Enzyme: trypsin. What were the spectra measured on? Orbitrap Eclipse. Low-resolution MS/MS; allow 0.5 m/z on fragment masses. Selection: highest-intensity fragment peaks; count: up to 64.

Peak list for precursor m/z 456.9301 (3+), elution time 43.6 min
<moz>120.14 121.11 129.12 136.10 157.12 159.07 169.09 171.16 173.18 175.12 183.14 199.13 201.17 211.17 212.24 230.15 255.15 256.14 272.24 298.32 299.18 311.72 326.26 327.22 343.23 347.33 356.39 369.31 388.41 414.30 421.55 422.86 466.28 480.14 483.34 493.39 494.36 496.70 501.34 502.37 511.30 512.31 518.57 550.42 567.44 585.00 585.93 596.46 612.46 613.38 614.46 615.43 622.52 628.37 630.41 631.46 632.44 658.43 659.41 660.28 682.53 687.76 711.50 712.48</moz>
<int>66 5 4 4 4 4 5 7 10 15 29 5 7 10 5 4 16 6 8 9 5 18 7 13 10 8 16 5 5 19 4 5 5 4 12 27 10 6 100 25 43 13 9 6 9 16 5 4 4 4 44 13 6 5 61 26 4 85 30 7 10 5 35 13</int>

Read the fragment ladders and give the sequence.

Precursor (3+) at m/z 456.9301: neutral mass 1367.768 Da.

y series, read from the C-terminus, beginning at water plus a proton (19.018):
y1 175.12: +156.10 = R
y2 272.24: +97.12 = P
y3 343.23: +70.99 = A
y4 414.30: +71.07 = A
y5 501.34: +87.04 = S
y6 614.46: +113.12 = L/I
y7 711.50: +97.04 = P
Remaining mass between the last y ion and MH+: 657.28 = an unassigned stretch

b ladder (N-terminus first), start = proton (1.007):
b 327.22: +326.21 = perhaps Y + Y
b 511.30: +184.08 = a gap (could be A + L/I, or P + S, in either order)
b 658.43: +147.13 = F

Together the steps give {326.21}{184.08}FPLSAAPR, with each open stretch written as its mass. Leu and Ile weigh the same, so both are written L.

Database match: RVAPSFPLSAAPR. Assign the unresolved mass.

326.21 Da is RVA, whose residues add up to 326.207.
184.08 Da is PS, whose residues add up to 184.085.
The whole peptide comes to 1367.767 Da, against 1367.768 measured.

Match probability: 0.99
Assigned peaks: y5 at 501.34 | b6 at 658.43 | F immonium at 120.14 | y6 at 614.46 | b5 at 511.30 | y7 at 711.50 | b6+i at 659.41 | b5-H2O at 493.39 | y5+i at 502.37 | y4 at 414.30 | y2-NH3 at 255.15 | y7(2+) at 356.39 | y1 at 175.12 | y6+i at 615.43 | b3 at 327.22 | b5+i at 512.31 | y7+i at 712.48 | y5-H2O or a5 at 483.34 | y3 at 343.23 | y7-H2O(2+) at 347.33 | y2 at 272.24 | y3-NH3 at 326.26 | y1-H2O at 157.12